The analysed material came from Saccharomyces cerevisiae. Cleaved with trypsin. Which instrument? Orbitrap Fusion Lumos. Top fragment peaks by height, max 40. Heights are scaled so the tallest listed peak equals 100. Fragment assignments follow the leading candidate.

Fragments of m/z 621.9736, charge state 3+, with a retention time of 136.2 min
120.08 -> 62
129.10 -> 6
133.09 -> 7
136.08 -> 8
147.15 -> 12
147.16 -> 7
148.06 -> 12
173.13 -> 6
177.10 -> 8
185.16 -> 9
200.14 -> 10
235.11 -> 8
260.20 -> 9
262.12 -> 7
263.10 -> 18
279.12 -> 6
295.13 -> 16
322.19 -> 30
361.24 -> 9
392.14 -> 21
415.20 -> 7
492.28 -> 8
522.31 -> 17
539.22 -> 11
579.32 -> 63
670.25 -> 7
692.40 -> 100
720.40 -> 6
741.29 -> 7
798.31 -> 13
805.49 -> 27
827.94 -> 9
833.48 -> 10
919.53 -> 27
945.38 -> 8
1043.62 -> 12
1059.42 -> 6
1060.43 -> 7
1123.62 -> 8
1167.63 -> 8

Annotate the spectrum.
260.20 is y2; 361.24 is y3; 492.28 is y4; 579.32 is y5; 692.40 is y6; 805.49 is y7; 919.53 is y8; 1123.62 is y10; 263.10 is b2; 392.14 is b3; 539.22 is b4; 670.25 is b5; 741.29 is b6; 798.31 is b7; 945.38 is b8; 1059.42 is b9; 129.10 is y1-H2O; 235.11 is a2; 262.12 is internal FN; 279.12 is internal FM; 120.08 is imm. F; 1060.43 is b9 M+1

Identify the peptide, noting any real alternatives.
FDEFMAGFNIISMTLK, 99%

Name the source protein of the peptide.
Structural maintenance of chromosomes protein 4 (SMC4, Q12267), residues 1264 to 1279.

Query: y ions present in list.
y2, y3, y4, y5, y6, y7, y8 and y10.

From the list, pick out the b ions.
b2, b3, b4, b5, b6, b7, b8 and b9.

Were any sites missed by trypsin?
It has none.